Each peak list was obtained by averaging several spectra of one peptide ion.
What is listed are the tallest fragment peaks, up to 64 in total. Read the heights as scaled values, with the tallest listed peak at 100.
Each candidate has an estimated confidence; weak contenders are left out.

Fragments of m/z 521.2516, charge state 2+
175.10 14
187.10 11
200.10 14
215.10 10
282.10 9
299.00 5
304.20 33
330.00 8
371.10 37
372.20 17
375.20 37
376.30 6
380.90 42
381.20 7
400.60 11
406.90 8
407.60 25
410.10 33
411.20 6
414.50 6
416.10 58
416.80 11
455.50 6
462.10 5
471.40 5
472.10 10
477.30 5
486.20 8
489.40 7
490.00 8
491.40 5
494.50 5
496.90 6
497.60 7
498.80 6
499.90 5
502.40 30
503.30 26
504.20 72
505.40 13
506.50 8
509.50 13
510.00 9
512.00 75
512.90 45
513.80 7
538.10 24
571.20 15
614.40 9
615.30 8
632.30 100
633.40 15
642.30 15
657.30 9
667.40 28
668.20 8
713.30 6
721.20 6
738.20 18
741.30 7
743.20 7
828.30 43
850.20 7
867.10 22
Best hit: Q(pyro)VAQQEAER
Posterior probability: 99%
Formula: C42H68N14O17; Theoretical neutral mass: 1040.4887 Da; Intensity explained: 53%; Organism: Rattus norvegicus; Order taken from the database: Q1-V2
Fragment ions:
175.10: y1
282.10: b3
304.20: y2
375.20: y3
376.30: y3+i
380.90: y6^2
410.10: b4
411.20: b4+i
416.10: y7^2
486.20: y4-H2O
504.20: y4
505.40: y4+i
512.00: p-H2O^2
538.10: b5
632.30: y5
633.40: y5+i
667.40: b6
721.20: b7-NH3
738.20: b7
850.20: b8-NH3

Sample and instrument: The sample comes from Rattus norvegicus. Precursors were fragmented using CID. Expect fragment mass errors of up to 0.5 m/z.